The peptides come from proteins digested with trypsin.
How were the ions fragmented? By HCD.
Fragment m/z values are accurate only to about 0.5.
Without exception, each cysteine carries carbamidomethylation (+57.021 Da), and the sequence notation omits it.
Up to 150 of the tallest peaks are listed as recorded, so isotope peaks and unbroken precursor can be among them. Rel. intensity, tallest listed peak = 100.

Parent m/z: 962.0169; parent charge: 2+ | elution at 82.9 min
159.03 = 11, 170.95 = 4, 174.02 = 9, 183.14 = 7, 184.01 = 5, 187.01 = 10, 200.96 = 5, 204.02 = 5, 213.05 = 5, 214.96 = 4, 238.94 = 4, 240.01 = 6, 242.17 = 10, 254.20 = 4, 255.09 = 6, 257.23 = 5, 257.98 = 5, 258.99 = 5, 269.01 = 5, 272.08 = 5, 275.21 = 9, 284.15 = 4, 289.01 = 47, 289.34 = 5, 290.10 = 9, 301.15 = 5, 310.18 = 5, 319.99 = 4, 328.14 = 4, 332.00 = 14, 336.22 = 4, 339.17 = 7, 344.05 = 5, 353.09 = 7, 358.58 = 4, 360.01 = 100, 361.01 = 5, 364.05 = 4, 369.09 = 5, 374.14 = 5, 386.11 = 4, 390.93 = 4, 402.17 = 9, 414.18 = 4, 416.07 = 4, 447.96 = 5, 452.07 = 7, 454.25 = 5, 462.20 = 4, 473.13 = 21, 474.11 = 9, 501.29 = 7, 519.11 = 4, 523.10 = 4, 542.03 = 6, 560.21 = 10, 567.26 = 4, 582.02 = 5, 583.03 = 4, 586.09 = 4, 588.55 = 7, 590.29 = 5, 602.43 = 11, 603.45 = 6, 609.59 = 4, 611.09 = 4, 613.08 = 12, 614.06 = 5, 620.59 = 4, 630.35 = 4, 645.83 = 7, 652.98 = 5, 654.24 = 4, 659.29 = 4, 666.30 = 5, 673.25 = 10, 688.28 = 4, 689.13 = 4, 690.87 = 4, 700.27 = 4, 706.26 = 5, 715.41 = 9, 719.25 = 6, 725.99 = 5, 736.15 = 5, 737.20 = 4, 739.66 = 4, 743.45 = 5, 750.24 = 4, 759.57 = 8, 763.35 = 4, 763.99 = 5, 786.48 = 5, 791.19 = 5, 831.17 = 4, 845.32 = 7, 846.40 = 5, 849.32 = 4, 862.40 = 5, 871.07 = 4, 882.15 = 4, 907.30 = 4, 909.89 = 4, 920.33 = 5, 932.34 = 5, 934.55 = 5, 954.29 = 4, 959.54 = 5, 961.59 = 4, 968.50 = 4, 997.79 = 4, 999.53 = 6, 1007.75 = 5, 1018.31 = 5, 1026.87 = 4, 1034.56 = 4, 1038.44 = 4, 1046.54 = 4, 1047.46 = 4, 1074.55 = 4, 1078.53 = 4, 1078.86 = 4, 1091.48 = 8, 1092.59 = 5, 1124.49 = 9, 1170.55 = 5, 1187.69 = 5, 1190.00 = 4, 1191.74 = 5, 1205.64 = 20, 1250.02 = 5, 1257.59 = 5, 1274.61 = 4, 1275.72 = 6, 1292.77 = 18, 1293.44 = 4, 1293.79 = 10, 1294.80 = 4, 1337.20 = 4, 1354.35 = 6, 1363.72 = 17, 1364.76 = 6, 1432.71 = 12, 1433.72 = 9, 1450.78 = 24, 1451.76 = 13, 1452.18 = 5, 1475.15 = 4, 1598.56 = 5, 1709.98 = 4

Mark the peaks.
- b1+, 174.02
- y2+, 275.21
- b2+, 289.01
- a3+, 332.00
- b3+, 360.01
- b3+ M+1, 361.01
- b4+, 473.13
- b4+ M+1, 474.11
- y4+, 501.29
- b5+, 560.21
- y5+, 602.43
- b6-H2O+, 613.08
- b6-H2O+ M+1, 614.06
- y13-H2O++, 673.25
- b7-H2O+, 700.27
- y6+, 715.41
- y7+, 786.48
- y9+, 1034.56
- y10-NH3+, 1074.55
- y11-H2O+, 1187.69
- y11+, 1205.64
- y12-NH3+, 1275.72
- y12+, 1292.77
- y13+, 1363.72
- y13+ M+1, 1364.76
- y14-H2O+, 1432.71
- y14+, 1450.78
- y14+ M+1, 1451.76

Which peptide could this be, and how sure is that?
#1 [+42.0106]-MDALSASNGTFALTLLKK - near certain

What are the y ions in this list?
y2, y4, y5, y6, y7, y9, y11, y12, y13 and y14.